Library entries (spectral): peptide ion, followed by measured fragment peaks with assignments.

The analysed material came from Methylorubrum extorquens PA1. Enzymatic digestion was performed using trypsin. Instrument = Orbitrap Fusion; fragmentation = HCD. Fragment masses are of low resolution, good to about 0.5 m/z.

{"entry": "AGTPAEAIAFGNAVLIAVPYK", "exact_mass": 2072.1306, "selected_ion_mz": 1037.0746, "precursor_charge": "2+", "peakList": [[147.18,7,"y1"],[169.10,18],[186.06,9],[201.21,6],[233.16,15],[261.07,16],[270.14,8],[298.07,24],[299.28,7],[310.01,11],[341.20,9],[351.17,7],[368.10,7],[369.20,44],[370.11,13],[380.20,9,"b5-H2O"],[407.21,100,"y3"],[408.24,26,"y3 isotope"],[440.25,8],[454.25,15],[470.15,8],[482.35,18],[506.36,17,"y4"],[507.75,9],[509.17,25],[510.22,7],[527.29,9,"b6"],[553.24,15],[570.42,9,"a7"],[577.40,14,"y5"],[580.29,28,"b7-H2O"],[581.36,12,"b7-H2O isotope"],[583.19,8],[594.37,7],[598.22,12,"b7"],[648.66,7],[661.03,7],[676.35,7],[683.24,8],[690.46,13,"y6"],[691.41,8],[693.50,28,"b8-H2O"],[694.48,12,"b8-H2O isotope"],[711.40,10,"b8"],[764.48,17,"b9-H2O"],[765.51,10,"b9-H2O isotope"],[770.82,9],[779.04,7],[822.22,8],[840.66,8],[911.65,10],[912.56,7],[942.82,7],[1028.66,8],[1049.61,8],[1144.78,25,"y11"],[1145.75,27],[1155.58,7],[1270.69,7,"b14"],[1291.74,27,"y12"],[1292.81,23,"y12 isotope"],[1362.86,26,"y13"],[1363.86,33],[1364.87,14]]}
Match probability: 99%

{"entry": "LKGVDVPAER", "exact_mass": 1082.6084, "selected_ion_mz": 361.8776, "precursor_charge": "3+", "peakList": [[110.28,7],[120.22,8],[129.15,57],[130.18,12],[131.17,6],[141.18,9],[143.22,6],[147.11,11],[157.07,15,"y1-H2O"],[158.10,9],[169.16,12],[173.08,10],[175.15,41,"y1"],[176.19,6],[187.18,16],[197.18,7],[199.07,8],[201.19,6],[206.93,7],[212.68,10],[226.15,8],[236.66,50,"y4++"],[239.09,6],[241.44,6],[244.06,9],[257.24,7,"b5++"],[258.17,6],[262.02,7],[267.08,13],[269.13,7],[270.23,7],[272.08,19],[276.14,10],[284.22,6],[292.75,6],[304.13,7,"y2"],[306.16,6],[313.19,9],[314.19,6],[331.21,8],[340.23,9],[345.23,7],[371.15,7],[373.16,8],[374.30,7],[375.19,66,"y3"],[376.29,8,"y3 isotope"],[398.20,10,"b4"],[400.31,10],[428.21,9],[429.36,8],[442.43,8],[452.25,11],[454.16,7],[455.26,8,"b9++ or y4-NH3"],[460.27,8],[471.52,7],[472.24,100,"y4"],[473.23,20,"y4 isotope"],[493.17,28],[499.37,7],[513.32,20,"b5"],[514.29,7,"b5 isotope"],[521.39,11]]}
Match probability: 98%

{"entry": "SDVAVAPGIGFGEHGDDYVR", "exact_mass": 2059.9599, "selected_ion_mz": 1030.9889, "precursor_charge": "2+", "peakList": [[171.07,5],[270.12,12],[274.19,6],[302.04,24,"b3"],[303.20,7],[345.22,5,"a4"],[356.06,5],[373.11,43,"b4"],[374.19,7,"b4 isotope"],[398.22,7],[399.20,5],[416.31,5],[426.15,12],[437.34,8,"y3"],[444.08,21],[454.25,13,"b5-H2O"],[468.25,6],[470.21,6],[472.31,29,"b5"],[497.53,6],[498.43,7],[525.27,7,"b6-H2O"],[532.96,10],[543.25,15,"b6"],[552.49,11,"y4"],[554.29,12],[597.71,6],[604.75,6],[648.66,5],[651.83,6],[653.37,6],[666.95,6],[678.78,5],[691.86,5],[705.99,7],[711.62,8,"y13++"],[729.31,5],[760.06,100,"y14++"],[760.80,7],[767.04,5],[779.45,5],[795.54,27,"y15++"],[811.46,20],[824.98,5],[845.21,7,"y16++"],[847.39,5],[856.15,6],[858.79,9],[866.72,5],[880.81,9,"y17++"],[930.09,10,"y18++"],[938.62,6],[952.01,7],[992.04,7],[1009.68,5],[1014.69,12,"b11"],[1022.22,13,"p-H2O++"],[1047.50,5,"y9"],[1244.02,6],[1251.60,18,"y11"],[1422.48,5],[1518.85,37,"y14"],[1519.66,5,"y14 isotope"],[1589.87,9,"y15"]]}
Match probability: 99%

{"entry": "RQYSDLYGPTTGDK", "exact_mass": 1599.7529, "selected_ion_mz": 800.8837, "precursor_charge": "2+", "peakList": [[130.16,36],[147.05,49,"y1"],[186.18,17],[201.07,16],[213.23,20],[262.14,30,"y2"],[277.00,17],[311.03,17],[319.23,53,"y3"],[357.06,22],[384.07,20],[397.36,24],[410.06,17],[420.14,78,"y4 or a3"],[421.48,22],[422.15,17],[424.21,26],[472.18,18],[479.98,17],[514.13,36],[535.20,24,"b4"],[550.86,17],[558.96,28],[592.93,21],[595.49,17],[603.69,51],[615.84,28],[637.04,34],[648.53,21],[650.41,100,"b5"],[651.58,22,"b5 isotope"],[664.74,29],[671.88,17],[675.49,47,"y7"],[676.29,29],[682.42,19],[685.88,16],[730.47,21],[735.09,43],[737.56,19],[758.41,63],[762.05,18],[773.70,17],[780.31,41],[783.17,58],[784.27,20],[792.24,66,"p-H2O++"],[793.05,55],[803.36,19],[926.46,33,"b7"],[927.49,38],[951.49,56,"y9"],[952.45,20,"y9 isotope"],[983.39,59,"b8"],[984.67,46],[1004.55,17],[1056.76,19],[1063.17,21],[1152.63,19],[1154.54,25],[1181.58,46,"b10"],[1182.60,44],[1282.69,21,"b11"],[1455.80,30]]}
Match probability: 99%